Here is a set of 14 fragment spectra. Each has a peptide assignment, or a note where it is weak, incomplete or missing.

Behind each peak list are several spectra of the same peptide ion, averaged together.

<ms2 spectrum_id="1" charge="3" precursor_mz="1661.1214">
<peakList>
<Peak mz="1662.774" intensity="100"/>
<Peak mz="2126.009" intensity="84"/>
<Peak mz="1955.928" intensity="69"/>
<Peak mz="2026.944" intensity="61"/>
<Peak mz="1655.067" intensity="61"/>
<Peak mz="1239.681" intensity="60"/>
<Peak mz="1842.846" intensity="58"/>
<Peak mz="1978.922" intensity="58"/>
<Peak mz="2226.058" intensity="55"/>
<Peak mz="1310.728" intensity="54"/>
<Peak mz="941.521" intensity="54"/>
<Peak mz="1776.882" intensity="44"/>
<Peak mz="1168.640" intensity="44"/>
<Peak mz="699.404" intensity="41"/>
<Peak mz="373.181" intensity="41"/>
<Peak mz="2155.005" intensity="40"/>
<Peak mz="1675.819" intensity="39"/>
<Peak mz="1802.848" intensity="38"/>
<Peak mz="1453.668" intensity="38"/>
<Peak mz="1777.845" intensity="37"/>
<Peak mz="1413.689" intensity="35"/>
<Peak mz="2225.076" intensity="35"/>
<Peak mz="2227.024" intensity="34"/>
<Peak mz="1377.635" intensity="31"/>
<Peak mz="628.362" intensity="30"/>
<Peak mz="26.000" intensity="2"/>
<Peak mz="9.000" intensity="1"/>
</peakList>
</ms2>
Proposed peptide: AVQADTGSIGGSASHEFQVLAQSGEDDVVFSDTSDYAANIELAEAIAPK
Assignment confidence: 90%
Intensity explained: 63%; Taxon: Escherichia coli
Peak labels: y6 at 628.36; y7 at 699.40; y9 at 941.52; y11 at 1168.64; y12 at 1239.68; y13 at 1310.73; y17 at 1776.88; b19 at 1842.85; b20 at 1955.93; y19 at 1978.92; b21 at 2026.94; y20 at 2126.01; b22 at 2155.01; y21 at 2225.08; y21 iso1 at 2226.06

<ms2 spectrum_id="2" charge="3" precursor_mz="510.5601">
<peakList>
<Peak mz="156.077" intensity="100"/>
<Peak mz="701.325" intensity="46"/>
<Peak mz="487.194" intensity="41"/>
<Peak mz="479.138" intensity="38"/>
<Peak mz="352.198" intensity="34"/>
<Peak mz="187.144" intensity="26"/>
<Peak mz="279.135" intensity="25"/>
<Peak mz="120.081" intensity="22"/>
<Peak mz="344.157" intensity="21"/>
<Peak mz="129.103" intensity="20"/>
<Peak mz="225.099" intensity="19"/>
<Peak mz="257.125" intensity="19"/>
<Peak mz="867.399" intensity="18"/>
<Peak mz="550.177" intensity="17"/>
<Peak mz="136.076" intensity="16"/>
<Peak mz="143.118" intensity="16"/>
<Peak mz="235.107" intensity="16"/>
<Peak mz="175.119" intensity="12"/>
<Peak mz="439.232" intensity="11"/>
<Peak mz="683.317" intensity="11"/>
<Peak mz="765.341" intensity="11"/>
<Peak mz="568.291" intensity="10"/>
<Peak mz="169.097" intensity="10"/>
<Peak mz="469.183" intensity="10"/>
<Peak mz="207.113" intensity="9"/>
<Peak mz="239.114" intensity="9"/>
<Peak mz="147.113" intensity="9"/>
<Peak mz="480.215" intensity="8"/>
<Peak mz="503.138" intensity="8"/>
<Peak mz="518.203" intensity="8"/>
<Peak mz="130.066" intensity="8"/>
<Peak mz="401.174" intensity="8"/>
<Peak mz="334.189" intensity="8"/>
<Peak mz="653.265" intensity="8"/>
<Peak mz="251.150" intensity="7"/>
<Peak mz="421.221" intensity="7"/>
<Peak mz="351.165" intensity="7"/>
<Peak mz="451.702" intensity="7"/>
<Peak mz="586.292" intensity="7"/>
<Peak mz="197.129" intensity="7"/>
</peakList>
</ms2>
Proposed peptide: C[Pyro-carbamidomethyl]NVTIGHDC[Carbamidomethyl]MIAR
Assignment confidence: 90%
Intensity explained: 5%
Peak labels: y1 at 175.12; y7^2 at 451.70; y8^2 at 480.22; b7 at 765.34

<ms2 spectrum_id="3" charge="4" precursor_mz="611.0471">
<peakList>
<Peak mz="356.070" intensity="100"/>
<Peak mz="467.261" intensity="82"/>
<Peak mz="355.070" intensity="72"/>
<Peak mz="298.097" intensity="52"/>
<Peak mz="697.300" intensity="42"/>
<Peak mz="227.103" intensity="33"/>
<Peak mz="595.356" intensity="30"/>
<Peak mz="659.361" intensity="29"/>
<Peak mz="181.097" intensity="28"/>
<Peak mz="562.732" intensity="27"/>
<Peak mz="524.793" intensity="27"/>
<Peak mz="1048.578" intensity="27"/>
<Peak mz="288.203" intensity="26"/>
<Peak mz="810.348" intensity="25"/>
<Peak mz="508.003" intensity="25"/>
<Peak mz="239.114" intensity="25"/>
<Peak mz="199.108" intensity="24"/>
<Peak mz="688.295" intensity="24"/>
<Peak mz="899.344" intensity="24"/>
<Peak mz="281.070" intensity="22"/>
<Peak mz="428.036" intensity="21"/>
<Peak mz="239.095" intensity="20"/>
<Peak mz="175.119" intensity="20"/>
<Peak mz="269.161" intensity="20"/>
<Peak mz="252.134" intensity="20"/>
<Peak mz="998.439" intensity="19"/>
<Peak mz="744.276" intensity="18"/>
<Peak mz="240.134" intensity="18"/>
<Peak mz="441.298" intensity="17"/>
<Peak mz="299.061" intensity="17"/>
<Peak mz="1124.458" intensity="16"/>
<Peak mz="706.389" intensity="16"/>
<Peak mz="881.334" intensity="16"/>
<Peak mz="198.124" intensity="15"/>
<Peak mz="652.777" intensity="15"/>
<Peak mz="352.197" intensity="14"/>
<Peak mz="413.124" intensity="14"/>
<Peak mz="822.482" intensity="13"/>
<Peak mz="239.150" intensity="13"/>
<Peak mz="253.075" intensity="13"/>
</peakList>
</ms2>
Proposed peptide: C[Carbamidomethyl]HDTFTHPQPTAPEVQKPTLH
Assignment confidence: 90%
Intensity explained: 59%; Taxon: Escherichia coli
Peak labels: int(PT-H2O) at 181.10; int(PT) at 199.11; int(PE) at 227.10; int(TH) at 239.11; y2 at 269.16; b2 at 298.10; y3-H2O at 352.20; b3 at 413.12; y4 at 467.26; y9^2 at 524.79; b9^2 at 562.73; y5 at 595.36; b11-H2O^2 at 652.78; y12^2 at 659.36; b12-H2O^2 at 688.30; b12^2 at 697.30; y6-NH3 at 706.39; b6-H2O at 744.28; b14^2 at 810.35; y7 at 822.48; b7-H2O at 881.33; b7 at 899.34; y9 at 1048.58; b9 at 1124.46

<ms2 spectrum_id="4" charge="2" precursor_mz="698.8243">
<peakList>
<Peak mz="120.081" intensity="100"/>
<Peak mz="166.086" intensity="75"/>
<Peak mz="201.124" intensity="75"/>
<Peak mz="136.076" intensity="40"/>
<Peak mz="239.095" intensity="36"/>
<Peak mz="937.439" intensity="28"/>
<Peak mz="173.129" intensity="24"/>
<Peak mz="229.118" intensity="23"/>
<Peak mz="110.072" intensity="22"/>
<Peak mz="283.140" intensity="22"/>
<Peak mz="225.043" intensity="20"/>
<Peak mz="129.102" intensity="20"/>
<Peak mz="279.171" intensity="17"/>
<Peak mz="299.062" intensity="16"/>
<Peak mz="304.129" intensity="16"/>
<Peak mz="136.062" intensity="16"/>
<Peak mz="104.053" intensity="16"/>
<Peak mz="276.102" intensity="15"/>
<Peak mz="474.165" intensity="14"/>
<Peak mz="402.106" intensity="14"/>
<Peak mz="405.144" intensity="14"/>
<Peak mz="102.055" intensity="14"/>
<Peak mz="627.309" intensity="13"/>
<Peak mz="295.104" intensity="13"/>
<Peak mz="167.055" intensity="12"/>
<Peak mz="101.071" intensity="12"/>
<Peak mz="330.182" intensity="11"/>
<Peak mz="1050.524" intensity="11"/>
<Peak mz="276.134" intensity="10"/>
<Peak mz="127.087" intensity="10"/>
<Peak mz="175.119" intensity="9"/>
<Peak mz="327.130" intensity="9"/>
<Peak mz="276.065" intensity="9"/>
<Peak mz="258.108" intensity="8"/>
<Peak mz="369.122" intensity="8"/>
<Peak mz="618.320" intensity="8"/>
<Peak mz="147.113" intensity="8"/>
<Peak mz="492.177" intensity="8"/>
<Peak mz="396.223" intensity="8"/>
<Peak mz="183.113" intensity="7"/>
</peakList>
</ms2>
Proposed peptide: DLNGNIM[Oxidation]QESLF
Assignment confidence: 90%
Intensity explained: 45%
Peak labels: immonium Q at 101.07; immonium E at 102.06; immonium M at 104.05; immonium F at 120.08; y1 at 166.09; a2 at 201.12; b2 at 229.12; y2 at 279.17; int(M[Oxidation]QE) at 405.14; int(M[Oxidation]QES) at 492.18; b6 at 627.31

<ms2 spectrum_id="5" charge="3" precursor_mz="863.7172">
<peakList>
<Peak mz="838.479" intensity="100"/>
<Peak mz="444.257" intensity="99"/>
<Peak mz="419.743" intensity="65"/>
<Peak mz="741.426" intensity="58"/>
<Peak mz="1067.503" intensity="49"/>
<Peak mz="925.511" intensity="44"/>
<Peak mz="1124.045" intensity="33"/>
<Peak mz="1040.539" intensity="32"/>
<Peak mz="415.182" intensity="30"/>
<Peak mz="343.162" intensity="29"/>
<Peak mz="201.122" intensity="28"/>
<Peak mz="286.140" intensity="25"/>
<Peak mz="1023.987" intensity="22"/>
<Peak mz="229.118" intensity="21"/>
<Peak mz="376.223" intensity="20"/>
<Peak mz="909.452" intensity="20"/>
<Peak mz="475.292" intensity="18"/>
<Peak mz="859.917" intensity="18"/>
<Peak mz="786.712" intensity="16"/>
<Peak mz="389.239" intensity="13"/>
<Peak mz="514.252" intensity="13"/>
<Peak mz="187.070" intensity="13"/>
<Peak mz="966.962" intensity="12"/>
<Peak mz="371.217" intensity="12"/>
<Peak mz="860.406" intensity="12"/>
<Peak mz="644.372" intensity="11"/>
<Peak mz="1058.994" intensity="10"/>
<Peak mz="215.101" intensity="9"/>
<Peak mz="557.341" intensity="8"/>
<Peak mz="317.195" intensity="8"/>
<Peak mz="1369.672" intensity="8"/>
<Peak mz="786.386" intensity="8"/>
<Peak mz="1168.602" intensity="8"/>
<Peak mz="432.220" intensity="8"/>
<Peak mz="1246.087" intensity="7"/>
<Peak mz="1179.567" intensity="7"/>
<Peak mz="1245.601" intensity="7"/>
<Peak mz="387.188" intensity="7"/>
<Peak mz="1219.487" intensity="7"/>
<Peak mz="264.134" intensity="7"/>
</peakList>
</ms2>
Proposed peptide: DLGEVSGDSC[Carbamidomethyl]QASN[Deamidated]QDSPPSIPTAR
Assignment confidence: 98%
Intensity explained: 63%; Taxon: Escherichia coli
Peak labels: int(GE) at 187.07; a2 at 201.12; b2 at 229.12; b3 at 286.14; y7^2 at 371.22; a4 at 387.19; b4 at 415.18; y8^2 at 419.74; y4 at 444.26; b5 at 514.25; y5 at 557.34; y6 at 644.37; y7 at 741.43; y8 at 838.48; y9 at 925.51; y10 at 1040.54; y11 at 1168.60; b12 at 1219.49

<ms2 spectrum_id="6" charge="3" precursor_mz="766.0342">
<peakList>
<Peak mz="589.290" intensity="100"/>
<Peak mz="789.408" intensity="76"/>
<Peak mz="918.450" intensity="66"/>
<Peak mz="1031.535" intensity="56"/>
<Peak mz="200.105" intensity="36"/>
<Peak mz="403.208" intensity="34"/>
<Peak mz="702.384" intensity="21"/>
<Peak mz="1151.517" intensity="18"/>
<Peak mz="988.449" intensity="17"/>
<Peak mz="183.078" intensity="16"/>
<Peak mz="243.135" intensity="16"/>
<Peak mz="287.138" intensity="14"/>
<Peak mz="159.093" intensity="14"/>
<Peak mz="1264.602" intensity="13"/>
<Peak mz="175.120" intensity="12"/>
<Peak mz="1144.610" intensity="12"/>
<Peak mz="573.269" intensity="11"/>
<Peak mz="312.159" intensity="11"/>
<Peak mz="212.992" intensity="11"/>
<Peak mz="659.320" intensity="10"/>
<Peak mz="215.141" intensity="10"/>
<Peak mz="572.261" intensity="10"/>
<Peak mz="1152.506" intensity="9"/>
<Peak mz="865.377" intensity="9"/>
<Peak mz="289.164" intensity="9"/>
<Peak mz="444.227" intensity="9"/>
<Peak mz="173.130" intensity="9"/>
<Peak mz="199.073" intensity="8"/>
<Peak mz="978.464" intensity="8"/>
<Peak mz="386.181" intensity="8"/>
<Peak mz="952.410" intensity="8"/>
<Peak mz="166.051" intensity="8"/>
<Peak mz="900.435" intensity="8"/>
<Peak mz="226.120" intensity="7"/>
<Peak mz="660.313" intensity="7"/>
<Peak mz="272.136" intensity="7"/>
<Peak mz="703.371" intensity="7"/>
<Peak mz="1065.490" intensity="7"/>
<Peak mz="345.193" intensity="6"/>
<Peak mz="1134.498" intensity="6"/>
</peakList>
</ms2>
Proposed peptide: AQ[Deamidated]SPAGFAEEYIIESIWNNR
Assignment confidence: 99%
Intensity explained: 68%; Taxon: Escherichia coli
Peak labels: immonium W at 159.09; y1 at 175.12; b2-H2O at 183.08; int(IE-CO) at 215.14; int(PAG) at 226.12; int(IE) at 243.14; y2-NH3 at 272.14; y2 at 289.16; y3-NH3 at 386.18; y3 at 403.21; int(PAGFA) at 444.23; y4-NH3 at 572.26; int(PAGFAE) at 573.27; y4 at 589.29; y6 at 789.41; y7-H2O at 900.44; y7 at 918.45; y8 at 1031.54; y9 at 1144.61; b11 at 1152.51

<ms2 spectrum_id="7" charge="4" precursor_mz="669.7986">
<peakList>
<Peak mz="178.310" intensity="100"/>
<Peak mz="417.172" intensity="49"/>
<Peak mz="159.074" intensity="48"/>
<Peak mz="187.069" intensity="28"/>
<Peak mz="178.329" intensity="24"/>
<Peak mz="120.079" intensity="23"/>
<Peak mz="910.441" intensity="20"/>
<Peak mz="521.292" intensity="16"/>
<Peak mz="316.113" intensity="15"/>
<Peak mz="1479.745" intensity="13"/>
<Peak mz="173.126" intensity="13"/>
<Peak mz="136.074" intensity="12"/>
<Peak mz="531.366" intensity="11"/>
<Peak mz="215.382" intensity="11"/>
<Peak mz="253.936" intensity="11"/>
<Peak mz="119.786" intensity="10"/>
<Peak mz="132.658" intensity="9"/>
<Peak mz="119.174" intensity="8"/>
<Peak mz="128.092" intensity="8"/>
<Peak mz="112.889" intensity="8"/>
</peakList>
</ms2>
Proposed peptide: DAEYDLVHEM[Oxidation]EASLM[Oxidation]ELM[Oxidation]SSSLK
Assignment confidence: 60%
Peak labels: immonium Y at 136.07; a2 at 159.07; b2 at 187.07; b3 at 316.11; y5 at 521.29; y8 at 910.44

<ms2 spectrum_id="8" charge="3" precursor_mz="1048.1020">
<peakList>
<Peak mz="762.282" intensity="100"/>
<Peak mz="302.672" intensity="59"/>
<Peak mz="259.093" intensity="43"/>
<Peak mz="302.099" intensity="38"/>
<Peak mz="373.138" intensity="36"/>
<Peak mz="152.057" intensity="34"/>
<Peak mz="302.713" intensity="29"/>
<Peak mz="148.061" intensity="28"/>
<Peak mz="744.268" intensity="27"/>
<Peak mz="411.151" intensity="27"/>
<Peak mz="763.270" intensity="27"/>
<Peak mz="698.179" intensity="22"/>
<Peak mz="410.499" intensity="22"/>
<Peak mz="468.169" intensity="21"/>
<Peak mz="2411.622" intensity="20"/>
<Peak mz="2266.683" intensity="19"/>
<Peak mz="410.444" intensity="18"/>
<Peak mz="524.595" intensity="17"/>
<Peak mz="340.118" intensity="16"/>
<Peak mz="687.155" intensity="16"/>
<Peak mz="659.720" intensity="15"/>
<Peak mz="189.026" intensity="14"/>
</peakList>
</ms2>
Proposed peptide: DGEAMPIENHLQLNDETEESQPDSGEEE
Assignment confidence: 60%
Peak labels: y1 at 148.06; y2-H2O at 259.09; b3 at 302.10; b4 at 373.14; y7-H2O at 744.27; y7 at 762.28

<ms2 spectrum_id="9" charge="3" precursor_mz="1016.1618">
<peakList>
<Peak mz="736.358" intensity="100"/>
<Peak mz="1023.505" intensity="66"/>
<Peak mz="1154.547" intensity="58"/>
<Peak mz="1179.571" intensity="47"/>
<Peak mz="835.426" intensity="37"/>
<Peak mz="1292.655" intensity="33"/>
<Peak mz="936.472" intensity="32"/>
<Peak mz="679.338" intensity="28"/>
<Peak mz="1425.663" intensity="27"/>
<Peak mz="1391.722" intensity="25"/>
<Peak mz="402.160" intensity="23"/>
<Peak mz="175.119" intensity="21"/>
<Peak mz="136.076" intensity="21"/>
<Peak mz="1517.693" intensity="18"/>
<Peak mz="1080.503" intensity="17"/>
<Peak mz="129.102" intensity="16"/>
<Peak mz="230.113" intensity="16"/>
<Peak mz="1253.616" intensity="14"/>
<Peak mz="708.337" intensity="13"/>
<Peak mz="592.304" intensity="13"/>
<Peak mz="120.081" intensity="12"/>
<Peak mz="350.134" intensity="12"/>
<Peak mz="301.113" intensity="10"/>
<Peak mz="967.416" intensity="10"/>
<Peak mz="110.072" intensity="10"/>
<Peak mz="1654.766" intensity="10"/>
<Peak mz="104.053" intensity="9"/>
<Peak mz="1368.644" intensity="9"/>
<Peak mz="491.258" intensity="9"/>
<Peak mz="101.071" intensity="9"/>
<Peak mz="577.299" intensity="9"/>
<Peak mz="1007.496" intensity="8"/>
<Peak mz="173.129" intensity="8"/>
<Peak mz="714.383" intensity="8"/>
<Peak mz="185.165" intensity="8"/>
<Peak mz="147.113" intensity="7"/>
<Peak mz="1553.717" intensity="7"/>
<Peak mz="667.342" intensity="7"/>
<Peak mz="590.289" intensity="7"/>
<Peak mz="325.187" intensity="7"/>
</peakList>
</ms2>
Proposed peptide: DKGYLMSGDLVIVTQ[Deamidated]GDVMSTVGSTNTTR
Assignment confidence: 99%
Intensity explained: 75%; Taxon: Escherichia coli
Peak labels: immonium M at 104.05; immonium Y at 136.08; y1 at 175.12; y4 at 491.26; b5 at 577.30; b11^2 at 590.29; y5 at 592.30; y6 at 679.34; b6 at 708.34; y7 at 736.36; y8 at 835.43; y9 at 936.47; b9 at 967.42; y10 at 1023.51; b10 at 1080.50; y11 at 1154.55; b11 at 1179.57; y12 at 1253.62; b12 at 1292.66; y13 at 1368.64; b13 at 1391.72; y14 at 1425.66

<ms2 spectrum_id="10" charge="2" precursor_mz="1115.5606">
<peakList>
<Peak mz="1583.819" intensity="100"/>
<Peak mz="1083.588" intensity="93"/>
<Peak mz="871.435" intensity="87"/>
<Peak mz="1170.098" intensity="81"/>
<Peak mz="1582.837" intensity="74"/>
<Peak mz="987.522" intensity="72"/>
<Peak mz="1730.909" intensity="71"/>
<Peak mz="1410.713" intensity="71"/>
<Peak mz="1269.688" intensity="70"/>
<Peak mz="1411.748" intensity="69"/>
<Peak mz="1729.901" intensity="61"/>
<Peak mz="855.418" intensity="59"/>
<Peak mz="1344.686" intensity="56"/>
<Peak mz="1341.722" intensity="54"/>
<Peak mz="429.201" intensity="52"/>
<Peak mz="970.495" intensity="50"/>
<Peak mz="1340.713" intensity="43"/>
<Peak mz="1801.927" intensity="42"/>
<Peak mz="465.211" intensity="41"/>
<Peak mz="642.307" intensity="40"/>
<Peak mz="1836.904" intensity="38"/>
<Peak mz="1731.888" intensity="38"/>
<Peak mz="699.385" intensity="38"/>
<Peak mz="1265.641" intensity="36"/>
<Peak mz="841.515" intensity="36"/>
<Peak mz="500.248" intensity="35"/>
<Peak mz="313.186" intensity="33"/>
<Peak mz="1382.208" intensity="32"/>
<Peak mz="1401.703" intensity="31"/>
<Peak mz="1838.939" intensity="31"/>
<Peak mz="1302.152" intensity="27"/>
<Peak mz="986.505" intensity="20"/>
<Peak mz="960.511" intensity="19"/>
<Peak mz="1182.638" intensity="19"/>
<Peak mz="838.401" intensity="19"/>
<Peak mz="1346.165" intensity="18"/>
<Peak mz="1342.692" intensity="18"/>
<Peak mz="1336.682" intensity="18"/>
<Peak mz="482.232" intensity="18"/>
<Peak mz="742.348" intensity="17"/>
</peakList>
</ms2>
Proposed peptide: ATANAAFGN[Deamidated]AASVLVGDFIYTR
Assignment confidence: 99%
Intensity explained: 49%; Taxon: Escherichia coli
Peak labels: b5 at 429.20; b6-H2O at 482.23; b6 at 500.25; y5 at 699.39; y7 at 871.44; y8 at 970.50; y9 at 1083.59; y10 at 1182.64; y11 at 1269.69; y12 at 1340.71; b15-H2O at 1341.72; b15-NH3 at 1342.69; y13 at 1411.75; y15 at 1583.82; y16 at 1730.91; y16 iso1 at 1731.89; y17 at 1801.93

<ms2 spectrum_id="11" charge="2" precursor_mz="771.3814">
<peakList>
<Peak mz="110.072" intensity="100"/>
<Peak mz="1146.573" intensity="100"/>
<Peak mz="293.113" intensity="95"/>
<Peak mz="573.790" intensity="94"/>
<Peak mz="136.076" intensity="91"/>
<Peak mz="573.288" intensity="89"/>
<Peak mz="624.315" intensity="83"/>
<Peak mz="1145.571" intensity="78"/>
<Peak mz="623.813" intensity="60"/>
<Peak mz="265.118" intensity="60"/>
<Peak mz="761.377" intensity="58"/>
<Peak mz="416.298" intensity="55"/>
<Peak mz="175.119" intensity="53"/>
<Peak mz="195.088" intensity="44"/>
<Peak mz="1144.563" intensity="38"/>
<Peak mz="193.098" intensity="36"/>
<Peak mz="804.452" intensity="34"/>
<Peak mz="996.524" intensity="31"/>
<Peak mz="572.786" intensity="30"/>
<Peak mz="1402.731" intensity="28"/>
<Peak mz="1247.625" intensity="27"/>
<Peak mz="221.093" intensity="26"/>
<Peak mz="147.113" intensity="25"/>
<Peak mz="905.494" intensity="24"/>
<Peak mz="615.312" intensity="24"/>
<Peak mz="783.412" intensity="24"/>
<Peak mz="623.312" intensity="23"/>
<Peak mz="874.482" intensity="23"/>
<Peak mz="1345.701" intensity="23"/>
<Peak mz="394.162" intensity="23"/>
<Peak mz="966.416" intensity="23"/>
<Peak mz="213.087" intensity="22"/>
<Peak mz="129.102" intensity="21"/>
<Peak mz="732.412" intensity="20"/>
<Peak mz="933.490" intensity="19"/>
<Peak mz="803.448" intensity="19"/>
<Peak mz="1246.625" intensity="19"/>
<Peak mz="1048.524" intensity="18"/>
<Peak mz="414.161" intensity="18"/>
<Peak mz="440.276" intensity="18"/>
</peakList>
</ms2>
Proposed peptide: DASGTIN[Deamidated]VDIDHKR
Assignment confidence: 60%
Peak labels: immonium H at 110.07; y1 at 175.12; b5-H2O at 414.16; y3 at 440.28; y6 at 783.41

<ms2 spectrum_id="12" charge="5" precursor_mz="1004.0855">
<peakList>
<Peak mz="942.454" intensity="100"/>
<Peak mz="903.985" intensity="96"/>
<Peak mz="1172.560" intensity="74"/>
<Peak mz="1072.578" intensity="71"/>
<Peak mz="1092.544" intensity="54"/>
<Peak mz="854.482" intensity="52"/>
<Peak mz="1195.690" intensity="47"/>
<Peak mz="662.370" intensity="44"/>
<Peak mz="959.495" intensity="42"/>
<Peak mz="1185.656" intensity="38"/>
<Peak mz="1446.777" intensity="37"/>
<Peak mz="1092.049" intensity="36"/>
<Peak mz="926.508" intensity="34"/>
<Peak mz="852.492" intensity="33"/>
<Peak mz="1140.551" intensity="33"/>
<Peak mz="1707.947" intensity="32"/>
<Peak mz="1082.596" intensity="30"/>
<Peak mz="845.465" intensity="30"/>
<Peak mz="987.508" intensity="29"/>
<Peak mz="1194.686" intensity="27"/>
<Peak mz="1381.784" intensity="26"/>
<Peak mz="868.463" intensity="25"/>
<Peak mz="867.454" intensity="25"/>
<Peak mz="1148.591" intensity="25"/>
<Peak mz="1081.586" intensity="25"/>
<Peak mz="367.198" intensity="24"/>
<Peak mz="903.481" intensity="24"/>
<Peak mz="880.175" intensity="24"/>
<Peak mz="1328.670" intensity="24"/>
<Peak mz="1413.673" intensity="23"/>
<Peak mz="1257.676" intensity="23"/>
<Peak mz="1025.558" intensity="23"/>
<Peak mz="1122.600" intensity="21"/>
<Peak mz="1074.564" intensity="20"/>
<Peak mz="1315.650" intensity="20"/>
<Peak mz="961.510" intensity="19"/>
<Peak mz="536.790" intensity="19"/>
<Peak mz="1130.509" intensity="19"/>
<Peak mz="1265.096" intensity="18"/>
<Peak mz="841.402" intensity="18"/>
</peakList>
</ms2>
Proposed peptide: DLPKVQYDLIVTN[Deamidated]PPYVDAEDMSDLPN[Deamidated]EYRHEPELGLASGTDGLK
Assignment confidence: 60%
Peak labels: b9^2 at 536.79; b8-NH3 at 942.45; b8 at 959.50; b9 at 1072.58; y20^2 at 1092.54; y31^3 at 1140.55; b10 at 1185.66; y13 at 1257.68; y24^2 at 1315.65

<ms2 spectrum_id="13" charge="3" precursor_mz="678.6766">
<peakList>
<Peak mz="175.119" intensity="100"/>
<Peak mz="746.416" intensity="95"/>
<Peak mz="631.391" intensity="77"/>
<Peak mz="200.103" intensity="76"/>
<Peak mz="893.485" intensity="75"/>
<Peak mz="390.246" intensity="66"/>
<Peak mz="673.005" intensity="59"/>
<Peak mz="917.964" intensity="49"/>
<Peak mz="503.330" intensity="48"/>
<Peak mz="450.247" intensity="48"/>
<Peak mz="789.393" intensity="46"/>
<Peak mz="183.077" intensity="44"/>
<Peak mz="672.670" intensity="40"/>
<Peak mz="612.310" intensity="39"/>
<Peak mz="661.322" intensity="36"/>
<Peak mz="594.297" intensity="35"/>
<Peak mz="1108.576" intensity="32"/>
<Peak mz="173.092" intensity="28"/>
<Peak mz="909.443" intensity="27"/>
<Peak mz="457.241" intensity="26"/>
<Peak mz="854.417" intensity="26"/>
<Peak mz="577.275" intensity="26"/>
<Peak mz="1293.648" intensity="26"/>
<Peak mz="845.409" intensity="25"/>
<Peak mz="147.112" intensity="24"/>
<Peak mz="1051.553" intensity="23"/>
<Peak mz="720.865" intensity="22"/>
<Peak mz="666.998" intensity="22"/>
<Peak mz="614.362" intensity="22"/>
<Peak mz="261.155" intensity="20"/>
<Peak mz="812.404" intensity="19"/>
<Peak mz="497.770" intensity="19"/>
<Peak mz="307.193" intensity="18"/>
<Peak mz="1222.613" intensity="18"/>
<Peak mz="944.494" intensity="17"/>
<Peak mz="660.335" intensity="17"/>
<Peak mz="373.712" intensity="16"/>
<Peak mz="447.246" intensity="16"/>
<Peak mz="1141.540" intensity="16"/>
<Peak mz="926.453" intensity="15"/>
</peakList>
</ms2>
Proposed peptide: AQKEHFANGGTFDQISKR
Assignment confidence: 99%
Intensity explained: 82%; Taxon: Escherichia coli
Peak labels: y1 at 175.12; b2-NH3 at 183.08; b2 at 200.10; y5-H2O^2 at 307.19; y6^2 at 373.71; y3 at 390.25; y7^2 at 447.25; b4 at 457.24; y8^2 at 497.77; y4 at 503.33; b5-NH3 at 577.28; b5 at 594.30; y16^3 at 612.31; y5-NH3 at 614.36; y5 at 631.39; precursor-H2O^3 at 672.67; precursor-NH3^3 at 673.01; y13^2 at 720.87; y6 at 746.42; y14^2 at 789.39; b7 at 812.40; y15-NH3^2 at 845.41; y7 at 893.49; y16^2 at 917.96; b8 at 926.45; y9 at 1051.55; y10 at 1108.58; b11 at 1141.54; y11 at 1222.61; y12 at 1293.65

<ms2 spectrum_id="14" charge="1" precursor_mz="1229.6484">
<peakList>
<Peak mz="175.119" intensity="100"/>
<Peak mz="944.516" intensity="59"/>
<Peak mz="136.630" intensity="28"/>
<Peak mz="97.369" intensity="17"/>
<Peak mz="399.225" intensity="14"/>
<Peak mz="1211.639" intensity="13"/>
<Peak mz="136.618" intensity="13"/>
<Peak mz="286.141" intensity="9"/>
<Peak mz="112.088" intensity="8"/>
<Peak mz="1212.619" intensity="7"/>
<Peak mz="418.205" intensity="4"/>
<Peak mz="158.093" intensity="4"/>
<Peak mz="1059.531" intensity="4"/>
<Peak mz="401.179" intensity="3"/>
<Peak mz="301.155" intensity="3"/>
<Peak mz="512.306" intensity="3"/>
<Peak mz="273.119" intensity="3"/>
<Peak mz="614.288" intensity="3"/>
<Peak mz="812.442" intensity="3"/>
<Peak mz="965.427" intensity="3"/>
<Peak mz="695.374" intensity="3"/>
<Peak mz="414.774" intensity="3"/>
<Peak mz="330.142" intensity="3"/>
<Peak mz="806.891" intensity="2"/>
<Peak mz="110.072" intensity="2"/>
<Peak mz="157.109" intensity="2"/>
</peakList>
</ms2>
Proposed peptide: AVDLISNVAGDR
Assignment confidence: 99%
Intensity explained: 75%; Taxon: Escherichia coli
Peak labels: immonium R-NH3 at 112.09; y1-H2O at 157.11; y1 at 175.12; b3 at 286.14; int(SNV) at 301.16; b4 at 399.23; y4 at 418.21; b5 at 512.31; y6-NH3 at 614.29; b7-H2O at 695.37; b8 at 812.44; y9 at 944.52; y10 at 1059.53; precursor-H2O at 1211.64; precursor-NH3 at 1212.62

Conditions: Sample origin: Escherichia coli. Fragmented by HCD.